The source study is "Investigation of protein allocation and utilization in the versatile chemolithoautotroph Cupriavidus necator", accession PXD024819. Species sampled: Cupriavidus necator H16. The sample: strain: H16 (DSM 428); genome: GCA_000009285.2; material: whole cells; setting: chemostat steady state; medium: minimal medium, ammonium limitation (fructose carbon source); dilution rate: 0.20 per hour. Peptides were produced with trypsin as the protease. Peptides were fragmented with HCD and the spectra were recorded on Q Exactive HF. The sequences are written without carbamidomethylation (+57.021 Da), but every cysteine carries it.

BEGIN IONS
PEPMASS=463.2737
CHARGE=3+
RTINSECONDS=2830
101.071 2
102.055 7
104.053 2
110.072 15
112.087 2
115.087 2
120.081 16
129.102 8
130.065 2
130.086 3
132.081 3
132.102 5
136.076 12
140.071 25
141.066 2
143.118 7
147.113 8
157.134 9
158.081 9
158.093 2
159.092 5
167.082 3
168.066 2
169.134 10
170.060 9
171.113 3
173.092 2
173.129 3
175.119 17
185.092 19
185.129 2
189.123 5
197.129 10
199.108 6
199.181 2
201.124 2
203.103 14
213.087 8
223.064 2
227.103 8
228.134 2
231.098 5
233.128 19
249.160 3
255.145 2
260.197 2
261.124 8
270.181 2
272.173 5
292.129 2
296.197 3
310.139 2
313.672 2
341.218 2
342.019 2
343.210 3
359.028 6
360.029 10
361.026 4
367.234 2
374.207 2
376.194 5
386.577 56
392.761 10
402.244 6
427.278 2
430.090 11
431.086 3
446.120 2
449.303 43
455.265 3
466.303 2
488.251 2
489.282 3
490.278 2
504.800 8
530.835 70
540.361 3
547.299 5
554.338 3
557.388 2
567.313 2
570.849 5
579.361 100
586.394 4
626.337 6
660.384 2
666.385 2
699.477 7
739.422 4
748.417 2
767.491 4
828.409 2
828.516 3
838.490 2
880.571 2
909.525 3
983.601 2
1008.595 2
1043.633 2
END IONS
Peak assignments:
* 175.119 = y1 +R
* 557.388 = y4 +LLR
* 392.761 = y6^2 +NI
* 449.303 = y7^2 +L
* 530.835 = y8^2 +Y
* 579.361 = y9^2 +P
* 386.577 = y9^3
* 231.098 = b2 +ET
* 158.093 = y1-NH3
* 427.278 = y3-NH3
* 540.361 = y4-NH3
* 767.491 = y6-NH3
* 880.571 = y7-NH3
* 1043.633 = y8-NH3
* 570.849 = y9-NH3^2
* 213.087 = b2-H2O
* 310.139 = b3-H2O
* 102.055 = a1
* 203.103 = a2
* 171.113 = int(TP-CO)
* 199.108 = int(TP)
* 228.134 = int(LN)
* 233.128 = int(PY-CO)
* 261.124 = int(PY)
* 341.218 = int(LNI)
* 374.207 = int(PYL)
* 488.251 = int(PYLN)
* 112.087 = imm R-NH3
* 136.076 = imm Y
Candidate: ETPYLNILLRR [very strong]
Chemical formula: C63H106N18O17
Explained intensity: 54%
Bond coverage: 6 of 10
Neutral mass: 1386.799 Da
Stretches of unproven order: E1-T2, N6-I7, L8-R10
Probable co-eluting peptide: ALPVVAVIHLGGSR [z=3] - b2 185.129, y4 376.194, y5 489.282, y6 626.337, y7 739.422, y8 838.490, y9 909.525, y10 1008.595